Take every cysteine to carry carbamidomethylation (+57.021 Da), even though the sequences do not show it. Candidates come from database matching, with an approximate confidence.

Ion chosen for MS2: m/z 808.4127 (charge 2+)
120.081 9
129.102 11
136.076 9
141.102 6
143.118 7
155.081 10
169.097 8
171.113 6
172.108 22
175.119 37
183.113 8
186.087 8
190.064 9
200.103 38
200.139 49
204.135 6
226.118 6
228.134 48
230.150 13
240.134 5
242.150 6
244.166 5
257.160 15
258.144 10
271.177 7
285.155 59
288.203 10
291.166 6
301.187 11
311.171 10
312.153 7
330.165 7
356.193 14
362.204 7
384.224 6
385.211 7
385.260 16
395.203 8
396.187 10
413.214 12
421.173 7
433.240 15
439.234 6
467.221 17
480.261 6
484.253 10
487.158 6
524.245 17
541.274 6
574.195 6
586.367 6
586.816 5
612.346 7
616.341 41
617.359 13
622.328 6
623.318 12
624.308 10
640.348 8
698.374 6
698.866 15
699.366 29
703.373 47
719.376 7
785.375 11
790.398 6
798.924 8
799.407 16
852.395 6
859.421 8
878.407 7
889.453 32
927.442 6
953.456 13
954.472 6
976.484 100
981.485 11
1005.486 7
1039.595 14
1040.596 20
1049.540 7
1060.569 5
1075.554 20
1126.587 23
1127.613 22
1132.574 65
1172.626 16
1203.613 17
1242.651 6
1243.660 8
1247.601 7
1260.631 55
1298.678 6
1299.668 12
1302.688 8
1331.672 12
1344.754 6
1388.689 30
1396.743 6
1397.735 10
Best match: NLGAGAGVSWSPSSGLR
Confidence: high
Other possibilities: -
Precursor error: -0.4 ppm
Matched intensity: 58%
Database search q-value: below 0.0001
Order not fixed by the main ion series: N1-L2, P12-G15
Peak identities: {"internal LG-CO": 143.118, "internal LG": 171.113, "y1": 175.119, "internal GAG": 186.087, "internal AGA": 200.103, "a2": 200.139, "b2": 228.134, "internal SGL-H2O": 240.134, "internal LGA": 242.150, "a3": 257.160, "internal SGL": 258.144, "y2-NH3": 271.177, "b3": 285.155, "y2": 288.203, "b4": 356.193, "b5-H2O": 395.203, "b5-NH3": 396.187, "b5": 413.214, "b6-NH3": 467.221, "b6": 484.253, "b7-NH3": 524.245, "b7": 541.274, "y6": 616.341, "b8-H2O": 622.328, "b8-NH3": 623.318, "y7": 703.373, "p-H2O^2": 799.407, "y8": 889.453, "y9": 976.484, "y10": 1075.554, "y11": 1132.574, "y12": 1203.613, "y13": 1260.631, "y14": 1331.672, "y15": 1388.689}

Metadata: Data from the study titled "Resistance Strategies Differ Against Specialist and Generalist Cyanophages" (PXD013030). Sample details: organism: Synechococcus; treatment: cyanophage infection. Proteins were subjected to digestion with trypsin. Tandem mass spectra were obtained on Q Exactive by means of HCD fragmentation.